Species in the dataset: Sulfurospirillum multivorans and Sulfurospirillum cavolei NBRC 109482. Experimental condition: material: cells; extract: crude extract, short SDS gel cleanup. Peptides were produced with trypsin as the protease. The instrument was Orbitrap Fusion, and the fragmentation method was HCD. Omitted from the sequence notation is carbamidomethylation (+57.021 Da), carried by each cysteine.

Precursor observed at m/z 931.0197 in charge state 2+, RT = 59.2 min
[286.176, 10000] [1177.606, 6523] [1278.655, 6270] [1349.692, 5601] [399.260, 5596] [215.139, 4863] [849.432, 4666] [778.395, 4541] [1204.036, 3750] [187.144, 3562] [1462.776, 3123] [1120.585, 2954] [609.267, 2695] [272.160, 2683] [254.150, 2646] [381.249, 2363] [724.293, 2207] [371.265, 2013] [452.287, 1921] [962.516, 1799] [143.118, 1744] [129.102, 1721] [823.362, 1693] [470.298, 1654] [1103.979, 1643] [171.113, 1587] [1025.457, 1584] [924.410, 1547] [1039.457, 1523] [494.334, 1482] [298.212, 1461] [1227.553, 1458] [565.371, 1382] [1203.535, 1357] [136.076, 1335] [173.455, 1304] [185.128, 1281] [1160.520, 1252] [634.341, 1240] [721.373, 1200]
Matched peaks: 634.341 = y6 | 721.373 = y7 | 778.395 = y8 | 849.432 = y9 | 962.516 = y10 | 1120.585 = y12 | 1177.606 = y13 | 1278.655 = y14 | 1349.692 = y15 | 1462.776 = y16 | 215.139 = b2 | 286.176 = b3 | 399.260 = b4 | 129.102 = y1-H2O | 381.249 = b4-H2O | 494.334 = b5-H2O | 565.371 = b6-H2O | 187.144 = a2 | 371.265 = a4 | 185.128 = internal IA | 254.150 = internal GTI-H2O | 272.160 = internal GTI | 298.212 = internal IAI
Candidate: TIAILATGGTIAGSGTSELK (firm, 99%)
Molecular formula: C80H141N21O29 | Monoisotopic mass: 1860.0204 Da | Bond coverage: 12 of 19 | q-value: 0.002 | Protein: L-asparagine amidohydrolase (ansA, A0AA86AQI4) | Precursor neutral mass: 1860.025 Da | Stretches of unproven order: T1-I2, G9-T10, G15-K20